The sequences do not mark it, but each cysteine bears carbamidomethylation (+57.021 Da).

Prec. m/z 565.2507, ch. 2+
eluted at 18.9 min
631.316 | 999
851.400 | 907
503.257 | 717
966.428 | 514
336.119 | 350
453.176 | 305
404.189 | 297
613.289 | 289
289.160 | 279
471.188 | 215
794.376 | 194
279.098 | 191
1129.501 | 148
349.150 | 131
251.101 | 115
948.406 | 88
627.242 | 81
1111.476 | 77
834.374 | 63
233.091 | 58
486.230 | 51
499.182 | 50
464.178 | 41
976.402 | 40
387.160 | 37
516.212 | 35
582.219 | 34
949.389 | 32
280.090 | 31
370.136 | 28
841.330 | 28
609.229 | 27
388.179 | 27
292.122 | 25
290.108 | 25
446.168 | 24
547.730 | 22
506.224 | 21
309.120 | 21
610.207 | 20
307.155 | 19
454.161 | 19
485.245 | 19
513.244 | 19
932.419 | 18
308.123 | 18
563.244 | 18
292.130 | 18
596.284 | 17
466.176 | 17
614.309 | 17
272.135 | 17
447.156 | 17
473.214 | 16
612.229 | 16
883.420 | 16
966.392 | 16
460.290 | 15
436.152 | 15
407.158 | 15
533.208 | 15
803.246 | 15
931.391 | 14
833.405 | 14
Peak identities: 289.160 = y2 +NR | 404.189 = y3 +D | 503.257 = y4 +V | 631.316 = y5 +Q | 794.376 = y6 +Y | 851.400 = y7 +G | 966.428 = y8 +D | 279.098 = b2 +YD | 336.119 = b3 +G | 499.182 = b4 +Y | 627.242 = b5 +Q | 841.330 = b7 +VD | 272.135 = y2-17 | 387.160 = y3-17 | 485.245 = y4-18 | 486.230 = y4-17 | 307.155 = y5-18^2 | 834.374 = y7-17 | 609.229 = b5-18 | 251.101 = a2 | 308.123 = a3 | 471.188 = a4 | 292.130 = internal-YQ | 349.150 = internal-GYQ | 464.178 = internal-DGYQ | 506.224 = internal-YQVD
Rank 1: YDGYQVDNR
Probability correct: 99%
Elemental formula: C48H68N14O18; Calculated mass: 1128.4836 Da; Precursor error: +2.9 ppm; Protein: 17 kDa surface antigen (CCNA_01386, A0A0H3C987); Location: 164-172; Species: Caulobacter vibrioides; Order not shown by the fragments: N8-R9

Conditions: The biological source of the sample is Caulobacter vibrioides NA1000. Washed cell pellets lysed by pressure disruption with 0.01% SDS; FASP with DTT/iodoacetamide and overnight trypsin digestion; nanoElute C18 25 cm nano-LC coupled to timsTOF Pro, DDA-PASEF, Mascot search. Conditions of this sample: strain: NA1000; material: whole cells. Digestion of the proteins employed trypsin. The data come from timsTOF Pro.